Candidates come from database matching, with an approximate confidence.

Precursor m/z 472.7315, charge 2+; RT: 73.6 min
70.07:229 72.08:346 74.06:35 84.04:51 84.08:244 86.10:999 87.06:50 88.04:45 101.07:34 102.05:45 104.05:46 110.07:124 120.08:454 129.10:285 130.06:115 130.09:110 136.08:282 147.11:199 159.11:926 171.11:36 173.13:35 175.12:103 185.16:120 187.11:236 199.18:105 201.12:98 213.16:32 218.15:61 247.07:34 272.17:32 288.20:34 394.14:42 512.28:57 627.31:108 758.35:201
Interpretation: SVMDFFAK
Probability correct: 99%
Mods: none | Formula: C44H65N9O12S | Calculated mass: 943.4473 Da | Mass error: +1.2 ppm | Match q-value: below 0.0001 | Order not fixed by the main ion series: S1-V2
Fragment annotation:
70.07 229 unassigned
72.08 346 immonium V
74.06 35 unassigned
84.04 51 unassigned
84.08 244 immonium K-NH3
86.10 999 unassigned
87.06 50 unassigned
88.04 45 immonium D
101.07 34 unassigned
102.05 45 unassigned
104.05 46 immonium M
110.07 124 unassigned
120.08 454 immonium F
129.10 285 y1-H2O
130.06 115 unassigned
130.09 110 y1-NH3
136.08 282 unassigned
147.11 199 y1
159.11 926 a2
171.11 36 unassigned
173.13 35 unassigned
175.12 103 unassigned
185.16 120 unassigned
187.11 236 b2
199.18 105 unassigned
201.12 98 y2-NH3
213.16 32 unassigned
218.15 61 y2
247.07 34 MD internal
272.17 32 unassigned
288.20 34 unassigned
394.14 42 MDF internal
512.28 57 y4
627.31 108 y5
758.35 201 y6

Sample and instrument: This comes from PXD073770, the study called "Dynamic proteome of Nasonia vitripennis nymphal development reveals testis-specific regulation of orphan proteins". The biological material was derived from Nasonia vitripennis. The proteins were cleaved with trypsin. What were the spectra measured on? Q Exactive HF.